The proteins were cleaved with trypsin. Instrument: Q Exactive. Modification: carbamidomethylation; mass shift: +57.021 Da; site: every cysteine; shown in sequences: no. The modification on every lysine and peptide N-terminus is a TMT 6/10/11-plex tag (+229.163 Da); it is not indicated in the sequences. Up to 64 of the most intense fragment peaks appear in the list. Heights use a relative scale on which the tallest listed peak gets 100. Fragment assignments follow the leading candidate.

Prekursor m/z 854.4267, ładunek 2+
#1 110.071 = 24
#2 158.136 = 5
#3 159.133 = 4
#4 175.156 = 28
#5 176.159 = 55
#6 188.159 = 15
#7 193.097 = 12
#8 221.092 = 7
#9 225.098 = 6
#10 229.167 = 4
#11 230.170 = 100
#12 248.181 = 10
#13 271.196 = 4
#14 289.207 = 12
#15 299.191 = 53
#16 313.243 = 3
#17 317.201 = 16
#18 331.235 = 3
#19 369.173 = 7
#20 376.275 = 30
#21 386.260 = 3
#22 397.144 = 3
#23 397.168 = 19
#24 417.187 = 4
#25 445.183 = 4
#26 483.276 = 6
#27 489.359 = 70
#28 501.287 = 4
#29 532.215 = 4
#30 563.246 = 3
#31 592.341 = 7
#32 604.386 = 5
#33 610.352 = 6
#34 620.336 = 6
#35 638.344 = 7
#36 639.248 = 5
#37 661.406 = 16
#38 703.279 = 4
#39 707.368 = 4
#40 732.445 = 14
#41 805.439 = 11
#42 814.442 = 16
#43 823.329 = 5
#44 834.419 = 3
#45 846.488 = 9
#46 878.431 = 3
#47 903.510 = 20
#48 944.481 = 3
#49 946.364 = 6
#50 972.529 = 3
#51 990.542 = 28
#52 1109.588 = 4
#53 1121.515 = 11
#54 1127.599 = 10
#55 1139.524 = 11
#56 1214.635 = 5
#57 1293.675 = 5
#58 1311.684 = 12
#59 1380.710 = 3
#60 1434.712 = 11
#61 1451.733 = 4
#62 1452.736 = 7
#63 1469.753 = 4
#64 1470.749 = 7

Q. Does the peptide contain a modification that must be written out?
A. Yes. Mods: phosphorylation on S1.

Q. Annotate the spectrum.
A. 376.275 is y1 +K; 489.359 is y2 +L; 604.386 is y3 +D; 661.406 is y4 +G; 732.445 is y5 +A; 846.488 is y6 +N; 903.510 is y7 +G; 990.542 is y8 +S; 1127.599 is y9 +H; 1214.635 is y10 +S; 1311.684 is y11 +P; 397.168 is b1 +S[Phospho]; 972.529 is y8-H2O; 1109.588 is y9-H2O; 1293.675 is y11-H2O; 483.276 is b3-H3PO4; 563.246 is b3-H2O; 620.336 is b4-H3PO4; 707.368 is b5-H3PO4; 878.431 is b7-H3PO4; 1121.515 is b10-H3PO4; 369.173 is a1; 805.439 is precursor-H3PO4++; 225.098 is internal SH; 110.071 is H immonium; 230.170 is intact tag

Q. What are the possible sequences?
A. S[Phospho]PSHSGNAGDLK [0.99]

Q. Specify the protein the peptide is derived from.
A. Protein bicaudal C homolog 1 (BICC1, Q9H694), residues 633 to 644.

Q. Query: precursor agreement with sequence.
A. Computed m/z 854.4270, giving -0.4 ppm error.